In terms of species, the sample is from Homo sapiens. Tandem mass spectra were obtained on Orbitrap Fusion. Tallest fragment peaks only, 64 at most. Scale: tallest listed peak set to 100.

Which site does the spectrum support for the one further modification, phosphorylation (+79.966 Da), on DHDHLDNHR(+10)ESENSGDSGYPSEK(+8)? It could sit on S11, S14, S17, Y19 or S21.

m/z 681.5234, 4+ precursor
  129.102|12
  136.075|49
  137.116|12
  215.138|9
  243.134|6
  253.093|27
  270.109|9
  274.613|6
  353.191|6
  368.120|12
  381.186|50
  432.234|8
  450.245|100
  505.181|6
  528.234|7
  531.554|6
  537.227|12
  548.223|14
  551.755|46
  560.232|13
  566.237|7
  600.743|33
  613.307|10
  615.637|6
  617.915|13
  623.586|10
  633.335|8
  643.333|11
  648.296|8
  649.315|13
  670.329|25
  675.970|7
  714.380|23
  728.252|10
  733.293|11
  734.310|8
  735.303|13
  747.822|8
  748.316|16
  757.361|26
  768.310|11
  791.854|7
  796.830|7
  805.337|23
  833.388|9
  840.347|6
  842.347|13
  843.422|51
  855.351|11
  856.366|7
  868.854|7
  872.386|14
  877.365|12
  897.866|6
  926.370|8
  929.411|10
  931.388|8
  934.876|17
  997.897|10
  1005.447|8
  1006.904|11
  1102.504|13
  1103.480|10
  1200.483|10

Result: site S21, DHDHLDNHR(+10)ESENSGDSGYPS(ph)EK(+8). y4^2+ at 274.613 and y4 at 548.223: consistent with S21, not with Y19. y4 at 548.223, y6 at 768.310 and b18^2+ at 1006.904 will fit S21 but will not fit S17. The assignment to S21 agrees with y4 at 548.223, b15^2+ at 877.365 and b16^2+ at 934.876, while the assignment to S14 does not.

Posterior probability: 99%
Fragment matches:
m/z 450.245: y4-H3PO4
m/z 136.075: imm Y
m/z 253.093: b2
m/z 757.361: y7-H3PO4
m/z 670.329: y6-H3PO4
m/z 805.337: b13^2+
m/z 934.876: b16^2+
m/z 748.316: b12^2+
m/z 548.223: y4
m/z 872.386: y8-H3PO4
m/z 537.227: b13^3+
m/z 877.365: b15^2+
m/z 137.116: y1-H2O
m/z 368.120: b3
m/z 1006.904: b18^2+
m/z 733.293: b6
m/z 768.310: y6
m/z 855.351: y7
m/z 613.307: y5-H3PO4
m/z 929.411: y9-H3PO4
m/z 623.586: b16^3+
m/z 997.897: b18-H2O^2+
m/z 926.370: b16-NH3^2+
m/z 868.854: b15-NH3^2+
m/z 566.237: b14^3+
m/z 796.830: b13-NH3^2+
m/z 856.366: y7 iso1
m/z 505.181: b4
m/z 840.347: b14-NH3^2+
m/z 353.191: y3-H3PO4
m/z 274.613: y4^2+